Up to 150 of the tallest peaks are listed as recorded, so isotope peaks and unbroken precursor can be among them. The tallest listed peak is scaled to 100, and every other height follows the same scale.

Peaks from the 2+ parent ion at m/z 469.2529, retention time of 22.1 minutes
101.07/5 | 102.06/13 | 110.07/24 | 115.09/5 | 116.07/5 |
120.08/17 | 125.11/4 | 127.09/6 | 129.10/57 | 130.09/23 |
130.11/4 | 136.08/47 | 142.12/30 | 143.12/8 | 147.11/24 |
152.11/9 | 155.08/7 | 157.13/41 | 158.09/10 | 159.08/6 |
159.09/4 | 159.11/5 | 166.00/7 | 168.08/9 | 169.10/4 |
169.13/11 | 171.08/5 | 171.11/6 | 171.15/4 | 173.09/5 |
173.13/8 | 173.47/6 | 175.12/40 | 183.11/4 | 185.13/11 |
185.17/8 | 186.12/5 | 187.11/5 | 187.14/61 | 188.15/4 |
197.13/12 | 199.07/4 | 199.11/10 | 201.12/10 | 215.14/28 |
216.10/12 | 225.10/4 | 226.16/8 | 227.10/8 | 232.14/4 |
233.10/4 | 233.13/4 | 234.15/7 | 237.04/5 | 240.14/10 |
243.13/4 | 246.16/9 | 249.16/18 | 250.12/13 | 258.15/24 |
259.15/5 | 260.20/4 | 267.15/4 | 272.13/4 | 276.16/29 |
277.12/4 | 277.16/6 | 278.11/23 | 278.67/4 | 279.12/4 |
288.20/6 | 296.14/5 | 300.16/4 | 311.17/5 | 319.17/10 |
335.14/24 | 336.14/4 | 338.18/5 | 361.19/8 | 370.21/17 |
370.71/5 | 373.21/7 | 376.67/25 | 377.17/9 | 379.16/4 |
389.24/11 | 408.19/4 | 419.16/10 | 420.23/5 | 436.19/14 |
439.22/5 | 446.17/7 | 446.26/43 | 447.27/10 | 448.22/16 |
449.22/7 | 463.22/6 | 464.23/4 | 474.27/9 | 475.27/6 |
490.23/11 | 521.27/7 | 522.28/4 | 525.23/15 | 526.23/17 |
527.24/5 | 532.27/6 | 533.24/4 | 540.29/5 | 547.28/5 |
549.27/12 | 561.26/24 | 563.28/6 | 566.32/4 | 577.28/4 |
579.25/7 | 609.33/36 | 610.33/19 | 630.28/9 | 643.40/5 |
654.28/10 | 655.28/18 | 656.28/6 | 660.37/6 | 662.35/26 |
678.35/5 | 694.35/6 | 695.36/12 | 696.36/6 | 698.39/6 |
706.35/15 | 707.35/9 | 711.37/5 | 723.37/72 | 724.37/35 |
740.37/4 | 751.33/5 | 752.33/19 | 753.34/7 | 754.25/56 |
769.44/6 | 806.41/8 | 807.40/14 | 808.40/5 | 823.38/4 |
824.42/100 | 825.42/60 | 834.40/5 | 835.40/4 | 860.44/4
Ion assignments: 147.11 y1 +K, 276.16 y2 +E, 389.24 y3 +I, 446.26 y4 +G, 609.33 y5 +Y, 723.37 y6 +N, 824.42 y7 +T, 215.14 b2 +IT, 549.27 b5 +NYG, 662.35 b6 +I, 129.10 y1-H2O, 130.09 y1-NH3, 258.15 y2-H2O, 706.35 y6-NH3, 806.41 y7-H2O, 197.13 b2-H2O, 311.17 b3-H2O, 187.14 a2, 521.27 a5, 300.16 internal GIE, 335.14 internal NYG, 379.16 internal TNY, 436.19 internal TNYG, 448.22 internal NYGI, 463.22 internal YGIE, 102.06 immonium E, 136.08 immonium Y, 130.11 y1-H2O M+1, 188.15 a2 M+1, 259.15 y2-H2O M+1, 277.16 y2 M+1, 336.14 internal NYG M+1, 447.27 y4 M+1, 449.22 internal NYGI M+1, 522.28 a5 M+1, 610.33 y5 M+1, 707.35 y6-NH3 M+1, 724.37 y6 M+1, 825.42 y7 M+1
Leading candidate: ITNYGIEK
Certainty: 99%
Calculated mass: 936.4916 Da | Mass error: -0.4 ppm | Share of listed intensity explained: 47% | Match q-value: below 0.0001

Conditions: Sample species: Sus scrofa. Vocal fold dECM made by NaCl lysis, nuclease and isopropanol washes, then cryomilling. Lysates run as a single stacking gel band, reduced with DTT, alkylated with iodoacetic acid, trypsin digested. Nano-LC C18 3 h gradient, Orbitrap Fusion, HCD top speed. The sample: material: vocal fold; treatment: decellularized. The protein sample was treated with trypsin for digestion. The instrument in this experiment was Orbitrap Fusion.